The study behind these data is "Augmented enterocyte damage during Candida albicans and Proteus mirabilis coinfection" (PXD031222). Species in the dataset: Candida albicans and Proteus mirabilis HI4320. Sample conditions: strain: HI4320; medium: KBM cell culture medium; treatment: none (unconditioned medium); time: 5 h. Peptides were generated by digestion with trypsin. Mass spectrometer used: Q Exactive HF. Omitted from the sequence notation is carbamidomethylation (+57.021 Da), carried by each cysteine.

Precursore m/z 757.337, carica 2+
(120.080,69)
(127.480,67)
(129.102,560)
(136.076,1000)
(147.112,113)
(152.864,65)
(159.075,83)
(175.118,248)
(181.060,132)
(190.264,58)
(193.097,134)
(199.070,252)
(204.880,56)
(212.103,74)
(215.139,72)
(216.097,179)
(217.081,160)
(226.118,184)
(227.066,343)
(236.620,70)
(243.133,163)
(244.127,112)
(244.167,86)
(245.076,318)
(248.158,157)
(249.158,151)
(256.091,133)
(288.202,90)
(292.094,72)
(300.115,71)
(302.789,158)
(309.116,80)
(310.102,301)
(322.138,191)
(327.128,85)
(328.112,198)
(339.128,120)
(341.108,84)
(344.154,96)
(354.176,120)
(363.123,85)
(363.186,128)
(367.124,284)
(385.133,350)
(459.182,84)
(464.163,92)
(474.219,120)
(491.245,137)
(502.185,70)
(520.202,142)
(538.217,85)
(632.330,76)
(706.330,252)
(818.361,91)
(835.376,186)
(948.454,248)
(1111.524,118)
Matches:
- EDTGYLESQQDKT | 99%
Formula: C62H96N16O28 | Matched intensity: 52% | Bonds covered: 8 of 12 | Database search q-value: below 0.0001 | Protein: Ribonuclease H (rnhA, B4EUG3) | Residues: 147-159 | Observed mass: 1512.659 Da | Order not shown by the fragments: E1-D2, T3-G4, S8-Q9, K12-T13
Peak labels: Imm-Y = 136.076 | internal TG = 159.075 | internal LE-CO = 215.139 | internal SQ = 216.097 | a2 = 217.081 | b2-H2O = 227.066 | internal LE = 243.133 | internal DK = 244.127 | b2 = 245.076 | y2 = 248.158 | internal TGY = 322.138 | b3-H2O = 328.112 | internal SQQ = 344.154 | y3 = 363.186 | b4-H2O = 385.133 | internal SQQD = 459.182 | y4-NH3 = 474.219 | y4 = 491.245 | y6 = 706.330 | y7-NH3 = 818.361 | y7 = 835.376 | y8 = 948.454 | y9 = 1111.524